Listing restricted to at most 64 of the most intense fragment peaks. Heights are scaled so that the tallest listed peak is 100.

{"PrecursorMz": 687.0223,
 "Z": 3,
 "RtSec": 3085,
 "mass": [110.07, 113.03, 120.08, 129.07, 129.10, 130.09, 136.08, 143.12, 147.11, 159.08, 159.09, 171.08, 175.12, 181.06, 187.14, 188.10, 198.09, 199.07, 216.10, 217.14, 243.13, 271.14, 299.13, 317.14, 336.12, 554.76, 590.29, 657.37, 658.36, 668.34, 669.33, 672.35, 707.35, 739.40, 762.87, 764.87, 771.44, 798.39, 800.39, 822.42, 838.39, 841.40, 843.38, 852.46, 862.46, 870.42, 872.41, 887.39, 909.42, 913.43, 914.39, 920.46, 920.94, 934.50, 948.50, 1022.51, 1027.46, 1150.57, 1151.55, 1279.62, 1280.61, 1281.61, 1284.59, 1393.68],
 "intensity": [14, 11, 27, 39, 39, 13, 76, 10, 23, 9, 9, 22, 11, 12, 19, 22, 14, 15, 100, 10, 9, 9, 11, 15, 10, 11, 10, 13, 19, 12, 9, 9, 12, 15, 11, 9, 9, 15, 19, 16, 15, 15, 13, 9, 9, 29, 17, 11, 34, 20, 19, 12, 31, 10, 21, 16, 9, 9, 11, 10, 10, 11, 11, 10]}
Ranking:
1) YGDAFIRGNNVLYISTQK, probability 90%
Molecular formula: C93H143N25O28
Theoretical neutral mass: 2058.0534 Da
Mass error: -4.1 ppm
Source protein: U6 snRNA-associated Sm-like protein LSm6 (LSM6, P62312)
Residues: 60-77
Order taken from the database: G2-D3, A4-N10, V11-L12, Y13-Q17
Marked peaks: {"imm F": 120.08, "y1-H2O+": 129.10, "y1-NH3+": 130.09, "imm Y": 136.08, "y1+": 147.11, "b3+": 336.12, "b10++": 554.76, "y6+": 739.40, "y15++": 862.46, "y17++": 948.50}

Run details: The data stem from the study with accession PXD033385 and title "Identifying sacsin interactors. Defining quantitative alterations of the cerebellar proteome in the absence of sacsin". Organisms in this study: Homo sapiens and Mus musculus. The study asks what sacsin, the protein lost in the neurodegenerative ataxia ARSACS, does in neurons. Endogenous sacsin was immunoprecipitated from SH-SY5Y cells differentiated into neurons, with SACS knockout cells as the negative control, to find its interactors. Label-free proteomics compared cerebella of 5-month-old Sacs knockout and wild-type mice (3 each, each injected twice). Recorded for this sample: strain: C57BL/6; material: cerebellum; genotype: Sacs knockout; extract: whole tissue lysate (8 M urea); method: Orbitrap Exploris 480. Enzyme: trypsin. The technique used to fragment the peptides was HCD.